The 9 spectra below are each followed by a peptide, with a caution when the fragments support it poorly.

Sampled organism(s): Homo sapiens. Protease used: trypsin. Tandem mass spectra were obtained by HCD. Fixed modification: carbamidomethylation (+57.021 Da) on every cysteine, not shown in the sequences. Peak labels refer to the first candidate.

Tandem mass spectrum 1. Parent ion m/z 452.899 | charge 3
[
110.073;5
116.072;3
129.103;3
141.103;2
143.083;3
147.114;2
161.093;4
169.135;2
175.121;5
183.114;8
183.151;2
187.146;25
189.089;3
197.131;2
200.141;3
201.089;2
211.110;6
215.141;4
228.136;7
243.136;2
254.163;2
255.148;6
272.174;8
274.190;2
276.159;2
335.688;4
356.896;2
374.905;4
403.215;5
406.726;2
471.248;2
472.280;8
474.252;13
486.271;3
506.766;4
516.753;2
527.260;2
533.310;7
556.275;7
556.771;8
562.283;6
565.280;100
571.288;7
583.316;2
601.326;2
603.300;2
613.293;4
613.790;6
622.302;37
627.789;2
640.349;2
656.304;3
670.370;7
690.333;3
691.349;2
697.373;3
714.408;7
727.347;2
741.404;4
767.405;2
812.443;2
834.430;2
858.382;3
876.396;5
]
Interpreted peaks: [(175.121, "y1 +R"), (272.174, "y2 +P"), (403.215, "y3 +M"), (474.252, "y4 +A"), (603.300, "y5 +E"), (690.333, "y6 +S"), (876.396, "y8 +GE"), (516.753, "y9++ +R"), (565.280, "y10++ +P"), (622.302, "y11++ +N"), (228.136, "b2 +IN"), (254.163, "y2-H2O"), (255.148, "y2-NH3"), (858.382, "y8-H2O"), (556.275, "y10-H2O++"), (556.771, "y10-NH3++"), (613.293, "y11-H2O++"), (613.790, "y11-NH3++"), (211.110, "b2-NH3"), (200.141, "a2"), (201.089, "internal EA"), (527.260, "internal PRGES"), (656.304, "internal PRGESE")]
Match: INPRGESEAMPR (prob. 99%)
PTMs: none
Protein: V-set and immunoglobulin domain-containing protein 1 (VSIG1, Q86XK7)

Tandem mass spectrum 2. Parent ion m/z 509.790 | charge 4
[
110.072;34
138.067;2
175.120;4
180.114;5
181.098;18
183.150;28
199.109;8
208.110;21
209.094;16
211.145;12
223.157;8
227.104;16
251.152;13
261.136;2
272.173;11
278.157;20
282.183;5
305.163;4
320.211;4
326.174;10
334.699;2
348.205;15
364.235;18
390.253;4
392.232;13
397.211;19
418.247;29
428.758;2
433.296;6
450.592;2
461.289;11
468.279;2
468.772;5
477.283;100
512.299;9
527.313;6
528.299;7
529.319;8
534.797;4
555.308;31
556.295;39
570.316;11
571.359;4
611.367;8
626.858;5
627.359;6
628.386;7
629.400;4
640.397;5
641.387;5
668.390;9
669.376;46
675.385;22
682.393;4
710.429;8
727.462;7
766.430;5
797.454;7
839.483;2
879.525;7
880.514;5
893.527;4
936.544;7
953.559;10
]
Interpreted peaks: [(175.120, "y1 +R"), (272.173, "y2 +P"), (529.319, "y4 +TR"), (727.462, "y6 +VV"), (364.235, "y6++"), (428.758, "y7++ +E"), (953.559, "y8 +P"), (477.283, "y8++"), (534.797, "y9++ +D"), (570.316, "y10++ +A"), (626.858, "y11++ +L"), (675.385, "y12++ +P"), (450.592, "y12+++"), (392.232, "b7++"), (512.299, "y4-NH3"), (611.367, "y5-NH3"), (710.429, "y6-NH3"), (839.483, "y7-NH3"), (468.279, "y8-H2O++"), (468.772, "y8-NH3++"), (208.110, "b2-H2O"), (209.094, "b2-NH3"), (305.163, "b3-H2O"), (418.247, "b4-H2O"), (555.308, "b5-H2O"), (556.295, "b5-NH3"), (278.157, "b5-H2O++"), (668.390, "b6-H2O"), (669.376, "b6-NH3"), (334.699, "b6-H2O++"), (766.430, "b7-NH3"), (183.150, "internal PL-CO"), (199.109, "internal PE-CO"), (211.145, "internal PL"), (223.157, "internal LH-CO"), (227.104, "internal PE"), (251.152, "internal LH"), (282.183, "internal PLA"), (326.174, "internal PEV"), (348.205, "internal PLH"), (397.211, "internal PLAD"), (461.289, "internal PLHL"), (682.393, "internal PEVVTR"), (110.072, "imm H"), (627.359, "y11++ isotope")]
Match: QPPLHLPLADPEVVTRPR selected as M+1 (prob. 70%); Q(deam)PPLHLPLADPEVVTRPR (prob. 20%)
Protein: Rho GTPase-activating protein SYDE1 (SYDE1, Q6ZW31)

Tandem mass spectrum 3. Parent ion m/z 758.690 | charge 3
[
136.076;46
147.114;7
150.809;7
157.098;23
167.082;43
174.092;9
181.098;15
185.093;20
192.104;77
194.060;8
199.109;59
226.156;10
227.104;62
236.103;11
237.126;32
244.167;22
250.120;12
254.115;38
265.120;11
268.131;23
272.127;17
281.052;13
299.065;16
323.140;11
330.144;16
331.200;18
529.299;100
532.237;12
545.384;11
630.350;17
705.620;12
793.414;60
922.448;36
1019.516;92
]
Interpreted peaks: [(147.114, "y1 +K"), (244.167, "y2 +P"), (331.200, "y3 +S"), (529.299, "y5 +PT"), (630.350, "y6 +T"), (793.414, "y7 +Y"), (922.448, "y8 +E"), (1019.516, "y9 +P"), (265.120, "b2 +YT"), (226.156, "y2-H2O"), (157.098, "y3-H2O++"), (237.126, "a2"), (167.082, "internal SP-H2O"), (181.098, "internal TP-H2O"), (185.093, "internal SP"), (199.109, "internal TP"), (227.104, "internal PE"), (254.115, "internal SPS-H2O"), (272.127, "internal SPS"), (136.076, "imm Y")]
Match: YTPTSPSYSPSSPEYTPTSPK (prob. 90%)
PTMs: none
Protein: DNA-directed RNA polymerase II subunit RPB1 (POLR2A, P24928)

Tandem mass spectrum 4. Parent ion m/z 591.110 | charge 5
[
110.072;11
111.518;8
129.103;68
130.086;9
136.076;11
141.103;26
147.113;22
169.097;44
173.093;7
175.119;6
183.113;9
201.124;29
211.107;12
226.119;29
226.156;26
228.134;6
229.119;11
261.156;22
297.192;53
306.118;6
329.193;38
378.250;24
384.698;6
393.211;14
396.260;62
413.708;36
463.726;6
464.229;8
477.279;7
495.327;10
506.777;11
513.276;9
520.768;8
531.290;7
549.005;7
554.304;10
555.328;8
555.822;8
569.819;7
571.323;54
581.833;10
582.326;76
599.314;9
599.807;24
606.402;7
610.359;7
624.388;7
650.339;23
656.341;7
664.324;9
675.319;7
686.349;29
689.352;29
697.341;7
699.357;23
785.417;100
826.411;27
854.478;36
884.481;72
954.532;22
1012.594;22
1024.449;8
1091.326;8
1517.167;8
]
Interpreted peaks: [(147.113, "y1 +K"), (689.352, "y6"), (826.411, "y7 +H"), (413.708, "y7++"), (599.314, "y11++"), (699.357, "y13++ +AE"), (228.134, "b2 +LN"), (513.276, "b4 +ER"), (650.339, "b5 +H"), (464.229, "b8++ +YGG"), (520.768, "b9++ +L"), (599.807, "b11++ +TG"), (656.341, "b12++ +L"), (129.103, "y1-H2O"), (130.086, "y1-NH3"), (211.107, "b2-NH3"), (110.072, "imm H"), (136.076, "imm Y")]
Match: LNERHYGGLTGLNKAETAAKHGEEQVK selected as M+1 (prob. 85%)
PTMs: none
Protein: Phosphoglycerate mutase 2 (PGAM2, P15259)

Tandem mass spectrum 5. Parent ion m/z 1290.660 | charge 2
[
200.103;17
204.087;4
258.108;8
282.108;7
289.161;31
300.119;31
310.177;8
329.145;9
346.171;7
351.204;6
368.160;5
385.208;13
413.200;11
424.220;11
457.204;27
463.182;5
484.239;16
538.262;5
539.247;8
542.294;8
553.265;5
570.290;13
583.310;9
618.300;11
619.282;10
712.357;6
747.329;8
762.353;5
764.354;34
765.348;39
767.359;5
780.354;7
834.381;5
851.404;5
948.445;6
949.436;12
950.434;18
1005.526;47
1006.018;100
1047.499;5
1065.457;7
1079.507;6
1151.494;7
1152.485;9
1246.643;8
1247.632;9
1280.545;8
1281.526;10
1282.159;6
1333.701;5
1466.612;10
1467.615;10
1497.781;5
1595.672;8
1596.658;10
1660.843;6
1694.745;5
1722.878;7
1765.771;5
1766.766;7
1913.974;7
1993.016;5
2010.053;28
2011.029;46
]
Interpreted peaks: [(289.161, "y2 +NR"), (619.282, "y5 +SQN(deam)"), (948.445, "y8 +LTD"), (1047.499, "y9 +V"), (1247.632, "y11 +SL"), (1497.781, "y13 +HI"), (1660.843, "y14 +Y"), (1913.974, "y17 +PGV"), (2011.029, "y18 +P"), (1006.018, "y18++"), (200.103, "b2 +AQ"), (329.145, "b3 +E"), (457.204, "b4 +Q"), (570.290, "b5 +I"), (1333.701, "b12"), (1993.016, "y18-H2O"), (1246.643, "y22-NH3++"), (553.265, "b5-NH3"), (542.294, "a5"), (1282.159, "prec-NH3++"), (351.204, "internal PPGV")]
Match: AQEQIPPGVYHISLVLTDSQN(deam)NR (prob. 70%); AQEQIPPGVYHISLVLTDSQ(deam)NNR (prob. 30%)
Protein: Desmoglein-3 (DSG3, P32926)

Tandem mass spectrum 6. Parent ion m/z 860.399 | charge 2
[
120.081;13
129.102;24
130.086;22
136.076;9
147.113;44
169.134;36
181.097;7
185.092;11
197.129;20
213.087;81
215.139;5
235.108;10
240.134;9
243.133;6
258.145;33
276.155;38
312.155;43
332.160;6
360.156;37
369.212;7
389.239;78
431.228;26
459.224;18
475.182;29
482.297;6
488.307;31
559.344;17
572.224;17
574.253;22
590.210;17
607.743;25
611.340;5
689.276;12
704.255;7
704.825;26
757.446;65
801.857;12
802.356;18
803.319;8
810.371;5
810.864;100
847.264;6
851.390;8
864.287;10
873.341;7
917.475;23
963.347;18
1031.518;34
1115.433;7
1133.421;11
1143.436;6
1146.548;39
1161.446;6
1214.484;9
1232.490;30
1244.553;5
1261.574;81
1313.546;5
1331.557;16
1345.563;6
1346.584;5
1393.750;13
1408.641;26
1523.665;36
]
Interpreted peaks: [(147.113, "y1 +K"), (276.155, "y2 +E"), (389.239, "y3 +L"), (488.307, "y4 +V"), (559.344, "y5 +A"), (757.446, "y7 +PT"), (917.475, "y8 +C"), (1031.518, "y9 +N"), (1146.548, "y10 +D"), (1261.574, "y11 +N(deam)"), (1408.641, "y12 +F"), (704.825, "y12++"), (1523.665, "y13 +D"), (810.864, "y14++ +P"), (197.129, "b2 +VP"), (312.155, "b3 +D"), (459.224, "b4 +F"), (574.253, "b5 +N(deam)"), (689.276, "b6 +D"), (803.319, "b7 +N"), (963.347, "b8 +C"), (1161.446, "b10 +PT"), (1232.490, "b11 +A"), (1331.557, "b12 +V"), (129.102, "y1-H2O"), (130.086, "y1-NH3"), (258.145, "y2-H2O"), (1244.553, "y11-NH3"), (801.857, "y14-H2O++"), (802.356, "y14-NH3++"), (1143.436, "b10-H2O"), (1214.484, "b11-H2O"), (1313.546, "b12-H2O"), (169.134, "a2"), (431.228, "a4"), (851.390, "prec-H2O++"), (185.092, "internal PD-CO"), (213.087, "internal PD"), (215.139, "internal LE-CO"), (243.133, "internal LE"), (360.156, "internal PDF"), (369.212, "internal PTAV"), (475.182, "internal PDFN(deam)"), (482.297, "internal PTAVL"), (590.210, "internal PDFN(deam)D"), (611.340, "internal PTAVLE"), (704.255, "internal PDFN(deam)DN"), (120.081, "imm F")]
Match: VPDFN(deam)DNCPTAVLEK (prob. 99%)
PTMs: deamidation on N5
Protein: Desmoglein-3 (DSG3, P32926)

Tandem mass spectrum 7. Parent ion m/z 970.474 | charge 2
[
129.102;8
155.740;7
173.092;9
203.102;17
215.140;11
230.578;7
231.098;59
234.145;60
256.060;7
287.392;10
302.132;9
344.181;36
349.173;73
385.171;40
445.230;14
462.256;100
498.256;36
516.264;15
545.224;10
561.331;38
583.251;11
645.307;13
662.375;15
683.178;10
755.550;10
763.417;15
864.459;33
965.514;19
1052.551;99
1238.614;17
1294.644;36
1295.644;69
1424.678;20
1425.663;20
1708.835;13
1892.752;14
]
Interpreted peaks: [(234.145, "y2 +SK"), (349.173, "y3 +D"), (462.256, "y4 +I"), (561.331, "y5 +V"), (662.375, "y6 +T"), (763.417, "y7 +T"), (864.459, "y8 +T"), (965.514, "y9 +T"), (1052.551, "y10 +S"), (1238.614, "y12 +N(deam)A"), (1295.644, "y13 +G"), (1424.678, "y14 +E"), (231.098, "b2 +TE"), (344.181, "b3 +I"), (445.230, "b4 +T"), (516.264, "b5 +A"), (645.307, "b6 +E"), (129.102, "y1-H2O"), (498.256, "b5-H2O"), (203.102, "a2"), (173.092, "internal TA"), (215.140, "internal IT")]
Match: TEITAEGN(deam)ASTTTTVIDSK (prob. 99%)
PTMs: deamidation on N8
Protein: Triadin (TRDN, Q13061)

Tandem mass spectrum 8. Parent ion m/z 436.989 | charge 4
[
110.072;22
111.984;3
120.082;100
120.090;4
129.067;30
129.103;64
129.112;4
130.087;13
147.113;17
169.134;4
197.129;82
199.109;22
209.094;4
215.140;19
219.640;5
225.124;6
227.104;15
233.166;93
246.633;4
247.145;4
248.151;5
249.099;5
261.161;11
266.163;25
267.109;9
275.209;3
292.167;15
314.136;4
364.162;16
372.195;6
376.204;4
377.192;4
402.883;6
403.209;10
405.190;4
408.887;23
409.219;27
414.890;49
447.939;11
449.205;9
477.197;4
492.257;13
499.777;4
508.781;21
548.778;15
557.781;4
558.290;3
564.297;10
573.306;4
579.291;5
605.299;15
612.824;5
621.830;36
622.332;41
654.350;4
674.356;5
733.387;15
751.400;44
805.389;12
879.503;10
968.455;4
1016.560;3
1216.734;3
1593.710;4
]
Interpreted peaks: [(147.113, "y1 +K"), (275.209, "y2 +K"), (219.640, "y3++ +Y"), (654.350, "y5 +TD"), (751.400, "y6 +P"), (376.204, "y6++"), (879.503, "y7 +K"), (1016.560, "y8 +H"), (508.781, "y8++"), (573.306, "y9++ +E"), (621.830, "y10++ +P"), (414.890, "y10+++"), (129.103, "y1-H2O"), (130.087, "y1-NH3"), (733.387, "y6-H2O"), (499.777, "y8-H2O++"), (564.297, "y9-H2O++"), (612.824, "y10-H2O++"), (225.124, "b2-H2O"), (372.195, "b3-H2O"), (215.140, "a2"), (314.136, "internal PTD"), (364.162, "internal PEH"), (477.197, "internal PTDY"), (492.257, "internal PEHK"), (605.299, "internal PTDYK"), (110.072, "imm H"), (120.082, "imm F"), (622.332, "y10++ isotope")]
Match: EIFIPEHKPTDYKK (prob. 99%)
PTMs: none
Protein: Interleukin-23 receptor (IL23R, Q5VWK5)

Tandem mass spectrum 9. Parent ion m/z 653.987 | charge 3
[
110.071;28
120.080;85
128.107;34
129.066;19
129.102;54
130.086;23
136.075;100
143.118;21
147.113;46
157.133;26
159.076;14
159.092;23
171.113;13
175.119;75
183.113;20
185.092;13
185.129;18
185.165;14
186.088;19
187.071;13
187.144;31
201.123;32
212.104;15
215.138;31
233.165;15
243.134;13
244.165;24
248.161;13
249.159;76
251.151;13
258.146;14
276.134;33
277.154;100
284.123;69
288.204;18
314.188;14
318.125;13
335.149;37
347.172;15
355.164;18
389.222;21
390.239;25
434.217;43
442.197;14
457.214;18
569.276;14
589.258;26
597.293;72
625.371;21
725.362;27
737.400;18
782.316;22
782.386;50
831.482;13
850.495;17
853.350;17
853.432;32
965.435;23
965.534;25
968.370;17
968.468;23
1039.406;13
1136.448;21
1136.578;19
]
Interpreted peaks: [(175.119, "y1 +R"), (335.149, "y2 +C"), (434.217, "y3 +V"), (277.154, "b2 +LY"), (390.239, "b3 +I"), (318.125, "y2-NH3"), (249.159, "a2"), (284.123, "internal PAD"), (347.172, "internal FQA"), (355.164, "internal PADA"), (120.080, "imm F"), (136.075, "imm Y")]
Match: LYIFQASPADAGQYVCR selected as M+1 (prob. 90%)
PTMs: only the fixed ones
Protein: Basement membrane-specific heparan sulfate proteoglycan core protein (HSPG2, P98160)